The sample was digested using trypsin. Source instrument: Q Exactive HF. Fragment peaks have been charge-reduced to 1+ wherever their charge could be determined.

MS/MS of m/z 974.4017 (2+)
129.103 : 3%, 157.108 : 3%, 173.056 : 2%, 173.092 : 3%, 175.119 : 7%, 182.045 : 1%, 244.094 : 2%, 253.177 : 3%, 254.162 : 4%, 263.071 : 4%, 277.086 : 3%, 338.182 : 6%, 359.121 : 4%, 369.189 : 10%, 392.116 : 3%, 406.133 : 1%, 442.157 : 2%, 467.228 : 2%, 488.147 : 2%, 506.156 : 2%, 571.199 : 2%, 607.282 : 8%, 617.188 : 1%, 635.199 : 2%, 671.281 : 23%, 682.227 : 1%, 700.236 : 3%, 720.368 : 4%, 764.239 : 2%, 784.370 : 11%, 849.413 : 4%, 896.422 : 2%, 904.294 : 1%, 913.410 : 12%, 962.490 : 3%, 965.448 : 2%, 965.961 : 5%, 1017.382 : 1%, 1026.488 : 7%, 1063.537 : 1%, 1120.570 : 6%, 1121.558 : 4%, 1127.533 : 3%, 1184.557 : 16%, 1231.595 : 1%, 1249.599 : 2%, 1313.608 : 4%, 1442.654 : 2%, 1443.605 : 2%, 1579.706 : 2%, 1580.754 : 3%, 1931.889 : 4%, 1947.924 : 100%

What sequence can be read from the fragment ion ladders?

Precursor record: m/z 974.4017 | charge 2+ | neutral mass 1946.789 Da.

y ladder as read from the C-terminus, with water plus a proton (19.018) as the base:
y1 175.119: +156.101 = R
y2 338.182: +163.063 = Y
y3 467.228: +129.046 = E
y5 671.281: +204.053 = possibly G + M(+15.99)
y6 784.370: +113.089 = L/I
y7 913.410: +129.040 = E
y8 1026.488: +113.078 = L/I
y9 1127.533: +101.045 = T
y10 1184.557: +57.024 = G
y11 1313.608: +129.051 = E
y12 1442.654: +129.046 = E
From: last y ion; to: whole peptide (MH+); difference: 505.14 = unidentified residues

Starting from a proton (1.007), the b series reads from the N-terminus:
b2 173.056: +172.049 = possibly D + G
b3 244.094: +71.038 = A
b4 359.121: +115.027 = D
b5 506.156: +147.035 = M(+15.99)
b6 635.199: +129.043 = E
b7 764.239: +129.040 = E

Sequence with mass gaps: [172.049 Da]ADM(ox)EEGTLEL[204.053 Da]EYR. L stands for leucine or isoleucine, which have the same mass.

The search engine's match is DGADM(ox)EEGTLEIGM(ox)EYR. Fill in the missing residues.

The gap of 172.049 is DG, calculated 172.048.
The gap of 204.053 is GM(ox), calculated 204.057.
The whole peptide comes to 1946.787 Da, against 1946.789 measured.

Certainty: 99%
Marked peaks:
175.119 → y1
338.182 → y2
467.228 → y3
671.281 → y5
784.370 → y6
913.410 → y7
1026.488 → y8
1127.533 → y9
1184.557 → y10
1313.608 → y11
1442.654 → y12
173.056 → b2
244.094 → b3
359.121 → b4
506.156 → b5
635.199 → b6
764.239 → b7
157.108 → y1-H2O
607.282 → y5-CH4SO
720.368 → y6-CH4SO
849.413 → y7-CH4SO
962.490 → y8-CH4SO
1063.537 → y9-CH4SO
1120.570 → y10-CH4SO
442.157 → b5-CH4SO
488.147 → b5-H2O
571.199 → b6-CH4SO
617.188 → b6-H2O
904.294 → b9-H2O
1017.382 → b10-H2O